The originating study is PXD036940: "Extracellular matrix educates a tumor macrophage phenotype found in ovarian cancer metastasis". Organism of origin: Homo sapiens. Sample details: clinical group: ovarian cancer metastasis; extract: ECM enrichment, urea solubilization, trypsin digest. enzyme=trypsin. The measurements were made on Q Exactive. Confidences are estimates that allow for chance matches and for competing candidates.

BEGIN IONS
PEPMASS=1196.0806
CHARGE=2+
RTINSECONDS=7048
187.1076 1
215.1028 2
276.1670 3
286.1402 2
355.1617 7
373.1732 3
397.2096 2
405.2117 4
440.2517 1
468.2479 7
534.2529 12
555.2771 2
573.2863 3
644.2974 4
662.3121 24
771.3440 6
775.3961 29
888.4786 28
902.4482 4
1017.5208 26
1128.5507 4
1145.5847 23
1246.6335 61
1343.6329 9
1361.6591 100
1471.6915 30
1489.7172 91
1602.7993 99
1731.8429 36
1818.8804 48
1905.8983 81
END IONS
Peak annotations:
276.1670	y2 +TR
405.2117	y3 +E
534.2529	y4 +E
662.3121	y5 +Q
775.3961	y6 +L
888.4786	y7 +L
1017.5208	y8 +E
1145.5847	y9 +Q
1246.6335	y10 +T
1361.6591	y11 +D
1489.7172	y12 +Q
1602.7993	y13 +L
1731.8429	y14 +Q[+0.9840]
1818.8804	y15 +S
1905.8983	y16 +S
215.1028	b2 +DV
286.1402	b3 +A
373.1732	b4 +S
573.2863	b6 +LS
902.4482	b9 +SQ[+0.9840]L
644.2974	y5-H2O
355.1617	b4-H2O
468.2479	b5-H2O
555.2771	b6-H2O
187.1076	a2
First choice: DVASLSSQ[+0.9840]LQDTQELLQEETR
Est. probability: 98%
PTMs: deamidation on Q8
Molecular formula: C98H163N27O42
Monoisotopic mass: 2390.1449 Da
Error: +0.7 ppm
Cleavages seen: 18 of 20
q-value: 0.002
Protein's organism: Homo sapiens
Neutral mass: 2390.147 Da
Order not fixed by the main ion series: D1-V2, T20-R21